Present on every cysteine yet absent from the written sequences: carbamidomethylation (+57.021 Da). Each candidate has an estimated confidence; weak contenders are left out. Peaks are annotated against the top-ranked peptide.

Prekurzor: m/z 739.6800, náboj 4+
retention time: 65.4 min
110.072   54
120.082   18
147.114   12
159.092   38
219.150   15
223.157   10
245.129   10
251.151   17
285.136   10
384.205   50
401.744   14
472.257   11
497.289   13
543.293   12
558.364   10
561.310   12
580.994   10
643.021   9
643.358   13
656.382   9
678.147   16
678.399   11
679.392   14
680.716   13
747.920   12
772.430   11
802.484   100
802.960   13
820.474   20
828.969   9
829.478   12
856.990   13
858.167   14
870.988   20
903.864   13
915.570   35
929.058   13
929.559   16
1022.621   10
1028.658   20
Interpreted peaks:
147.11: y1 +K
558.36: y5
802.48: y7 +PF
401.74: y7(2+)
915.57: y8 +L
1028.66: y9 +I
929.06: y15(2+)
384.21: b3 +VFH
497.29: b4 +L
870.99: b15(2+)
580.99: b15(3+)
643.02: b16(3+) +W
680.72: b17(3+) +I
679.39: b6-H2O
219.15: a2
223.16: internal HL-CO
245.13: internal PF
251.15: internal HL
285.14: internal FH
472.26: internal PFVQ
543.29: internal PFVQA
656.38: internal PFVQAL
110.07: imm. H
120.08: imm. F
159.09: imm. W
643.36: b16(3+) iso1
929.56: y15(2+) iso1
Candidate peptides:
  VFHLSLSQSVVLRHHWILPFVQALK isolated at M+1 | strong
Share of listed intensity explained: 77%
Measured neutral mass: 2954.691 Da (M+1 peak)

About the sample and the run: Species: Homo sapiens. Digestion: trypsin. How were the ions fragmented? By HCD.